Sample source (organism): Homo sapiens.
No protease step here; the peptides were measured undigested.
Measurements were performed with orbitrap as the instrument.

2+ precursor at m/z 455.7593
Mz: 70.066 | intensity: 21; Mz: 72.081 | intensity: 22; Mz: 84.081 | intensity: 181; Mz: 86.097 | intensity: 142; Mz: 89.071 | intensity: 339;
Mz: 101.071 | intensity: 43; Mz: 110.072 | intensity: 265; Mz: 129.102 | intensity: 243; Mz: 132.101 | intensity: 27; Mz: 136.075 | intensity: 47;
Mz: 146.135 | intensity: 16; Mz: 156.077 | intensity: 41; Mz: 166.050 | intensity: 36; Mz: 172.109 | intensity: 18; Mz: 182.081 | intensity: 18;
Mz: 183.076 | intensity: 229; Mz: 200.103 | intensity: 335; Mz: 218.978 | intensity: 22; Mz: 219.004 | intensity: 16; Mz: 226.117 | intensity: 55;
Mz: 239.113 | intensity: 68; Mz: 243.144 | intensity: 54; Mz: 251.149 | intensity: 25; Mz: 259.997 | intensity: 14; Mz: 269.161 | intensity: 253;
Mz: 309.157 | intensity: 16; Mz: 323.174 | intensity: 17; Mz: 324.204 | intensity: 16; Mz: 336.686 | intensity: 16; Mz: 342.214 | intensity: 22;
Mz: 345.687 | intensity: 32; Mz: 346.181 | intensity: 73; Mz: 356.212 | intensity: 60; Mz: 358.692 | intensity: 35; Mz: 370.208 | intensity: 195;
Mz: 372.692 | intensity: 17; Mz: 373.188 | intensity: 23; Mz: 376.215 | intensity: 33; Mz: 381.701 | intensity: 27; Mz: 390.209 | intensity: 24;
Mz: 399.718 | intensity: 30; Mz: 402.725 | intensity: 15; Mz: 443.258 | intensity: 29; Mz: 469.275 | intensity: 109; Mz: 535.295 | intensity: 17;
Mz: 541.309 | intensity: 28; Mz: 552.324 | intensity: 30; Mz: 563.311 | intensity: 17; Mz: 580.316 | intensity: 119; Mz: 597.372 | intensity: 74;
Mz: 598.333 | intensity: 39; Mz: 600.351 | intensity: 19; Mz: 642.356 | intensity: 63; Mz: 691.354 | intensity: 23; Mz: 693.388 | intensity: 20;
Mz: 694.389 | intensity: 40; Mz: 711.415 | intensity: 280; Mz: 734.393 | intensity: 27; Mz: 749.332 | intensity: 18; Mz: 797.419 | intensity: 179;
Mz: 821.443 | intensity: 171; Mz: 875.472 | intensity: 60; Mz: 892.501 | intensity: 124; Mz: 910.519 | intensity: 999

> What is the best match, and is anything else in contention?
AQNKVTHL
ID confidence: 99%

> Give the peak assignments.
132.101 y1; 269.161 y2; 370.208 y3; 469.275 y4; 597.372 y5; 711.415 y6; 356.212 y6++; 200.103 b2; 541.309 b5; 642.356 b6; 390.209 b7++; 251.149 y2-H2O; 694.389 y6-NH3; 183.076 b2-NH3; 381.701 b7-NH3++; 172.109 a2; 342.214 int. NKV; 443.258 int. NKVT; 72.081 V immonium; 84.081 K-NH3 immonium; 86.097 L/I immonium; 101.071 Q immonium; 110.072 H immonium

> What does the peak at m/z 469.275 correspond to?
That peak, m/z 469.275, is y4: the last 4 residues (VTHL), charge 1+.

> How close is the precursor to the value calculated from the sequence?
Referenced to the computed m/z of 455.7589, the error is +0.9 ppm.